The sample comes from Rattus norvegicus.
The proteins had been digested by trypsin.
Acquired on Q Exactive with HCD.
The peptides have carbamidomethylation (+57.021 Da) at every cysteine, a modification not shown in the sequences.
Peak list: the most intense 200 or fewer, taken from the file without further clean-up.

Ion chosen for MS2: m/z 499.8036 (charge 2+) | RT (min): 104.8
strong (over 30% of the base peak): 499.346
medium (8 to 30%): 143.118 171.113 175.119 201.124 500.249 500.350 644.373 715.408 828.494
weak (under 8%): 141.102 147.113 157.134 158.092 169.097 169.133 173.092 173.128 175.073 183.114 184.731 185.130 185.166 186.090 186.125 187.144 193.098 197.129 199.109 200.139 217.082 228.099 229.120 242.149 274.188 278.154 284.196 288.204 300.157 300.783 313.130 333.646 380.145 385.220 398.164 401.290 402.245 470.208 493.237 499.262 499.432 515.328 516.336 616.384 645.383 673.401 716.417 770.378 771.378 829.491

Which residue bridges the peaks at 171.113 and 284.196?
Delta = 113.083; match: leucine or isoleucine (L/I) (residue mass 113.084).

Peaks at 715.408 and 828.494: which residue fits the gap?
It works out to 113.086, which fits leucine or isoleucine (L/I) (residue mass 113.084).

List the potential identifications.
{"GLLAENLLR": 0.99}

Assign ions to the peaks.
143.118: a2, 157.134: LA-CO internal, 158.092: y1-NH3, 171.113: b2, 175.119: y1, 185.130: LA internal, 284.196: b3, 288.204: y2, 401.290: y3, 515.328: y4, 516.336: y4 iso1, 644.373: y5, 715.408: y6, 716.417: y6 iso1, 828.494: y7, 829.491: y7 iso1